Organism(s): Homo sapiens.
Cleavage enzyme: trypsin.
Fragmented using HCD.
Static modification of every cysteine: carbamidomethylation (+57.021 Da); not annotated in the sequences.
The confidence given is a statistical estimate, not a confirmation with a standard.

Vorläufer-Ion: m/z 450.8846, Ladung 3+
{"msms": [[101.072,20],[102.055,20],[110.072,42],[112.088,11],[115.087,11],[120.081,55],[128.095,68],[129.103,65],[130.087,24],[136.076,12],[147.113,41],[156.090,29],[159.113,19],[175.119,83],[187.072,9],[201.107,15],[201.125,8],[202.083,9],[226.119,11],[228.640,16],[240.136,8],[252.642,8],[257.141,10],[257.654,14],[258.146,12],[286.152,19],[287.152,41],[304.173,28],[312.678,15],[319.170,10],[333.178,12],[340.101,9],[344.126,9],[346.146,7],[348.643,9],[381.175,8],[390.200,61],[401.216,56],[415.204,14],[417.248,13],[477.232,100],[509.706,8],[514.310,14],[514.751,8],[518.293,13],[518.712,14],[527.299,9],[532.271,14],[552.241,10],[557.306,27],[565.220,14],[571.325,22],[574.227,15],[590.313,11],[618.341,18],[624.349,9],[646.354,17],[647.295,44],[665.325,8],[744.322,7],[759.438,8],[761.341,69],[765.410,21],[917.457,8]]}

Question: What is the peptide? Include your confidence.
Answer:
1) FRPMDNLSGGEK (confidence 90%)

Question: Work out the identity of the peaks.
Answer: y1 +K (147.113), y3 +GE (333.178), y4 +G (390.200), y5 +S (477.232), y6 +L (590.313), b4 (532.271), b5 +D (647.295), b6 +N (761.341), b6(2+) (381.175), y1-H2O (129.103), y1-NH3 (130.087), y2-H2O (258.146), b2-NH3 (287.152), b6-NH3 (744.322), internal SGG (202.083), internal PMD (344.126), immonium E (102.055), immonium R-NH3 (112.088), immonium F (120.081)

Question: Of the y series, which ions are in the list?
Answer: y1, y3, y4, y5 and y6.

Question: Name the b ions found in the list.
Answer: b4, b5 and b6.

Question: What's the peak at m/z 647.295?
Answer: The annotation at m/z 647.295 is b5, which stands for the first 5 residues (FRPMD), charge 1+.